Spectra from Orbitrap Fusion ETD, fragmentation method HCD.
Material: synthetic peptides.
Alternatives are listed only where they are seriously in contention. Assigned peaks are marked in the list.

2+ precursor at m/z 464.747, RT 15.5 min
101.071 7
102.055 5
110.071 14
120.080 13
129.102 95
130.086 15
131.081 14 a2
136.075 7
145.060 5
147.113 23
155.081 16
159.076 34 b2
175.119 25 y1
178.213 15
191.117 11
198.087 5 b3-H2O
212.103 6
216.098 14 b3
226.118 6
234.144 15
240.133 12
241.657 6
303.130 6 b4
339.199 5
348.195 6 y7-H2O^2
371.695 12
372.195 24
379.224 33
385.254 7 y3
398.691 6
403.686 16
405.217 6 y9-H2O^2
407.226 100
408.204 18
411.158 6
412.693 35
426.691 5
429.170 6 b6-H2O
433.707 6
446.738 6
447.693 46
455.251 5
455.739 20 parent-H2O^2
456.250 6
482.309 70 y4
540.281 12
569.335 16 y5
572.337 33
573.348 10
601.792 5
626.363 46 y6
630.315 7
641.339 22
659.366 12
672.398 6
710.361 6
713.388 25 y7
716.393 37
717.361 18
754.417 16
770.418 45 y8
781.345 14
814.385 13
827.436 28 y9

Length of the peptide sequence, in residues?
10 residues long.

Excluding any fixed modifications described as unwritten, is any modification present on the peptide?
The answer is no.

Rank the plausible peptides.
TGGSGSPPLR, 99%

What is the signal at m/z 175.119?
The annotation at m/z 175.119 is y1, which stands for the last residue (R), charge 1+.

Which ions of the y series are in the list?
y1, y3, y4, y5, y6, y7, y8 and y9.

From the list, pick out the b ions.
b2, b3 and b4.